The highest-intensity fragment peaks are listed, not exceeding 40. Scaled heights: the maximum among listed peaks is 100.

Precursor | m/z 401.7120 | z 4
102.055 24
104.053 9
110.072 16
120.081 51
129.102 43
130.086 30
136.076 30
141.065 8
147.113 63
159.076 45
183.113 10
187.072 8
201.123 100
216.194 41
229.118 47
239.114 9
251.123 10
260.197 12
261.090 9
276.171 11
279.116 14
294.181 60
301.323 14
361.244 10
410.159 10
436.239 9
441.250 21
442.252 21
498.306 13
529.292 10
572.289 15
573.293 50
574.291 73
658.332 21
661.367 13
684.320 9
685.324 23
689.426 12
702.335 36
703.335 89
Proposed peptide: DAMRLGAEVYHTLK [90%]
Calculated mass: 1602.8188 Da | Precursor error: +0.1 ppm | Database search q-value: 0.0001 | Protein: Gamma-enolase (Eno2, P17183) | Position in protein: 180-193 | Species: Mus musculus | Measured neutral mass: 1602.819 Da | Order not shown by the fragments: D1-A2, M3-V9
Identified fragments: imm. E (102.055), imm. M (104.053), imm. H (110.072), y1-H2O (129.102), y1-NH3 (130.086), imm. Y (136.076), y1 (147.113), a2 (159.076), b2 (187.072), y2 (260.197), y3 (361.244), y7-H2O++ (436.239), y4 (498.306), y5 (661.367)

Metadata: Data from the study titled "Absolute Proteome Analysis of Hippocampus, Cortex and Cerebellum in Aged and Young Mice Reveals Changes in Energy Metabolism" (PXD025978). Taxonomy: Mus musculus. Conditions of this sample: strain: C57BL/10J; extract: SDS lysate, MED FASP LysC and trypsin digest. Digestion of the proteins employed trypsin. The mass spectrometer used was Q Exactive HF, with HCD as the fragmentation method.